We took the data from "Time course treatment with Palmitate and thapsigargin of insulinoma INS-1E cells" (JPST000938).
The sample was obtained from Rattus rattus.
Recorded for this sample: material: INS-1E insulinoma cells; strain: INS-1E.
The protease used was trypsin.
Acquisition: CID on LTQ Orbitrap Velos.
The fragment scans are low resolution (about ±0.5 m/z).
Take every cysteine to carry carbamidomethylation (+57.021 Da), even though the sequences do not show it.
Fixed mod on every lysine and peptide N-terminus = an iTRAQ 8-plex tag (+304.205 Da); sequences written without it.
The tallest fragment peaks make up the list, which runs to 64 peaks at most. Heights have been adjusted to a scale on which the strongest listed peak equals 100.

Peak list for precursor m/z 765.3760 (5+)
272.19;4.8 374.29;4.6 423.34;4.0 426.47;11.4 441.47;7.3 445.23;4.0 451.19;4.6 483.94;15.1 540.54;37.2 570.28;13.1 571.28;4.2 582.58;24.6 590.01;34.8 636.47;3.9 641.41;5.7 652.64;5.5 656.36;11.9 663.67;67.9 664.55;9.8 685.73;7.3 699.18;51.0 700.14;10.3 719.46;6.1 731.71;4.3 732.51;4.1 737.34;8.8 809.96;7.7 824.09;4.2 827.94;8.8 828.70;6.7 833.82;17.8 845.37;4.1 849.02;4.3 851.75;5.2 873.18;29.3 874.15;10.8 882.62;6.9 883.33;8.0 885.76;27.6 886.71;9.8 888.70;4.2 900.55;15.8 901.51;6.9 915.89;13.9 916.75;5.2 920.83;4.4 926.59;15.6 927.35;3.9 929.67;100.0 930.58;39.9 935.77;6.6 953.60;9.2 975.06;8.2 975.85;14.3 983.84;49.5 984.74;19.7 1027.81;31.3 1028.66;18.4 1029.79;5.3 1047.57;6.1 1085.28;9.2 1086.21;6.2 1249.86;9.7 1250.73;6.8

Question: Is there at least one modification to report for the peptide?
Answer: Yes (oxidation on M8 and oxidation on M10).

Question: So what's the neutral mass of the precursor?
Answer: A neutral mass of 3821.844 Da follows from (m/z − 1.00728) × 5.

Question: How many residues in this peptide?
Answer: Its length is 26 residues.

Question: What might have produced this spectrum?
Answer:
1) ESDTYFCM[+15.9949]SM[+15.9949]RLPVDEEAFVIDFKPR [firm]

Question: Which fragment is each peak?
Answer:
929.67 b12++
663.67 y8++
699.18 y9++
983.84 y14++
540.54 y6++
590.01 y7++
1027.81 b14++
873.18 b11++ or y19+++
885.76 y12++
900.55 b5
483.94 y5++
656.36 y14+++
426.47 y4++
1249.86 b18++
1085.28 b15++
737.34 b4
827.94 y11++
901.51 b5 13C
1047.57 b6
719.46 b4-H2O
272.19 y2
636.47 b3

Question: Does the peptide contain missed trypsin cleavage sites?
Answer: 1 altogether: after R11.

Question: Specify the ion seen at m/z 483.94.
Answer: The peak at m/z 483.94 comes from y5++, that is, the last 5 residues (DFKPR), charge 2+.

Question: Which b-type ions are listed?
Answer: b3, b4, b5, b6, b12, b14, b15 and b18.